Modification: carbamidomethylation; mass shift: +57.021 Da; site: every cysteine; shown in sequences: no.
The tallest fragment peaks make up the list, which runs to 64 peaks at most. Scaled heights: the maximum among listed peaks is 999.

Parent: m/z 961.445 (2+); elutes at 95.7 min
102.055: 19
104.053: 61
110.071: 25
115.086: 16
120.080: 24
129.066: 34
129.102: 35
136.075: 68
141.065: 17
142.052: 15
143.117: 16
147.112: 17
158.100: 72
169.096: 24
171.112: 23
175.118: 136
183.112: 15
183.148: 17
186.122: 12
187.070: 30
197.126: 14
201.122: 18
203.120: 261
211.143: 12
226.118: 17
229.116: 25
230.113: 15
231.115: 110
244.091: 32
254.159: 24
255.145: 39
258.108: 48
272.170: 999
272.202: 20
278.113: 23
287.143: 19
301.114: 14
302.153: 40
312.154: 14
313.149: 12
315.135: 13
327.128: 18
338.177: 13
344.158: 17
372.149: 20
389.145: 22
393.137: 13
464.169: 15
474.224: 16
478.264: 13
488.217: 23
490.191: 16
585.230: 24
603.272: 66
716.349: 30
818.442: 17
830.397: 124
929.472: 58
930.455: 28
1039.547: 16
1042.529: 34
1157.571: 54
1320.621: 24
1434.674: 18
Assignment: MVAGENYDLVNIESDPR
Confidence in the match: 99%
Calculated mass: 1920.8887 Da
Residues whose order the peaks leave open: M1-V2, G4-E5, S14-D15
Explained peaks:
102.055: 19 immonium E
104.053: 61 immonium M
110.071: 25 ?
115.086: 16 ?
120.080: 24 ?
129.066: 34 internal-AG
129.102: 35 ?
136.075: 68 immonium Y
141.065: 17 ?
142.052: 15 ?
143.117: 16 internal-VA-CO
147.112: 17 ?
158.100: 72 ?
169.096: 24 ?
171.112: 23 internal-VA
175.118: 136 y1
183.112: 15 ?
183.148: 17 ?
186.122: 12 ?
187.070: 30 internal-GE
197.126: 14 ?
201.122: 18 internal-DL-CO
203.120: 261 a2
211.143: 12 ?
226.118: 17 ?
229.116: 25 internal-DL
230.113: 15 ?
231.115: 110 b2
244.091: 32 internal-EN
254.159: 24 y2-H2O
255.145: 39 y2-NH3
258.108: 48 internal-AGE
272.170: 999 y2
272.202: 20 ?
278.113: 23 internal-NY
287.143: 19 ?
301.114: 14 internal-GEN
302.153: 40 b3
312.154: 14 ?
313.149: 12 ?
315.135: 13 ?
327.128: 18 ?
338.177: 13 ?
344.158: 17 ?
372.149: 20 internal-AGEN
389.145: 22 ?
393.137: 13 internal-NYD
464.169: 15 ?
474.224: 16 y4
478.264: 13 ?
488.217: 23 b5
490.191: 16 ?
585.230: 24 b6-NH3
603.272: 66 y5
716.349: 30 y6
818.442: 17 ?
830.397: 124 y7
929.472: 58 y8
930.455: 28 ?
1039.547: 16 ?
1042.529: 34 y9
1157.571: 54 y10
1320.621: 24 y11
1434.674: 18 y12

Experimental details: Proteolysis was carried out with trypsin. The fragmentation method was HCD, and the measurements were made on Q Exactive.